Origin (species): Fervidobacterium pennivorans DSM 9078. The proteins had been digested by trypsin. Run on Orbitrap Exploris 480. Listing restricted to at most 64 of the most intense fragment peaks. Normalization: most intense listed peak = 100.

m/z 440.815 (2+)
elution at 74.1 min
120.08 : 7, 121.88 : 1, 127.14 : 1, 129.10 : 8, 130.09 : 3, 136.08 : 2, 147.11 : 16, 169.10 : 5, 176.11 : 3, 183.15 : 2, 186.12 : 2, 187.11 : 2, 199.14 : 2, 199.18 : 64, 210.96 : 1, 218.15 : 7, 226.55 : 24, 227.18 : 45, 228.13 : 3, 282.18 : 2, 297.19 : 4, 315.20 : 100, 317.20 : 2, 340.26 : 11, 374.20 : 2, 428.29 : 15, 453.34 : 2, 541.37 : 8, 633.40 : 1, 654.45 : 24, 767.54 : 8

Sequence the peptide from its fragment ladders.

The precursor m/z of 440.815 at charge 2+ translates to a neutral mass of 879.615 Da.

y series (read from the C-terminus; start 19.018, water plus a proton):
y1 147.11: +128.09 = K
y2 218.15: +71.04 = A
y3 315.20: +97.05 = P
y4 428.29: +113.09 = L/I
y5 541.37: +113.08 = L/I
y6 654.45: +113.08 = L/I
y7 767.54: +113.09 = L/I
End of the y ladder to MH+: 113.08 = L/I

The b series goes from the N-terminus, and its starting value is a proton (1.007):
b2 227.18: +226.17 = tentatively L/I + L/I
b3 340.26: +113.08 = L/I
b4 453.34: +113.08 = L/I

matched_peptide = ILLLIPAK; calculated_mass = 879.616 Da. Note that the steps do not separate L from I.

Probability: 0.99
Assigned peaks:
129.10: y1-H2O
130.09: y1-NH3
147.11: y1
169.10: int PA
199.18: a2
218.15: y2
227.18: b2
282.18: int IPA
297.19: y3-H2O
315.20: y3
340.26: b3
428.29: y4
453.34: b4
541.37: y5
654.45: y6
767.54: y7